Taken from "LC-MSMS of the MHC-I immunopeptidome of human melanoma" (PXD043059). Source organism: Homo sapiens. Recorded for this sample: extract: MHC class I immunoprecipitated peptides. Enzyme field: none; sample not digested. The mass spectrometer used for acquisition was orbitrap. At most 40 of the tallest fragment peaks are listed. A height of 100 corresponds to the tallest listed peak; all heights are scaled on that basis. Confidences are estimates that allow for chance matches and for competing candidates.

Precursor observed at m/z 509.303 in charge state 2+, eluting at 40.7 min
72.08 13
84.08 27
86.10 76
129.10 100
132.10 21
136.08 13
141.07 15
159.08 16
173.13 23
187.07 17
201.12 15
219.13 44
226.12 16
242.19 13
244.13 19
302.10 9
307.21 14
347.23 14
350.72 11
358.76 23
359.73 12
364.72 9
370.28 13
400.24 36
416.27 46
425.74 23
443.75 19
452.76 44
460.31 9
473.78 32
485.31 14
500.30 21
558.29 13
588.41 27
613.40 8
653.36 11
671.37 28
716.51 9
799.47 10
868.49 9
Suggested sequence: ADDKKLKSI
Conf.: 0.99
Mods: none | Molecular formula: C44H80N12O15 | Explained intensity: 66% | Species: Homo sapiens | Observed mass: 1016.591 Da | Order not shown by the fragments: none
Peak labels: immonium L/I = 86.10, y7++ = 416.27, y2 = 219.13, b7++ = 400.24, y8++ = 473.78, b6 = 671.37, immonium K-NH3 = 84.08, y5 = 588.41, y6++ = 358.76, prec-H2O++ = 500.30, y1 = 132.10, b8++ = 443.75, internal-DK = 244.13, b2 = 187.07, a2 = 159.08, y2-H2O = 201.12, y3 = 347.23, internal-DKKL = 485.31, internal-KKL = 370.28, b5 = 558.29, internal-KL = 242.19, b6-H2O = 653.36, b7 = 799.47, y4 = 460.31, b8-H2O = 868.49, b3 = 302.10, y6 = 716.51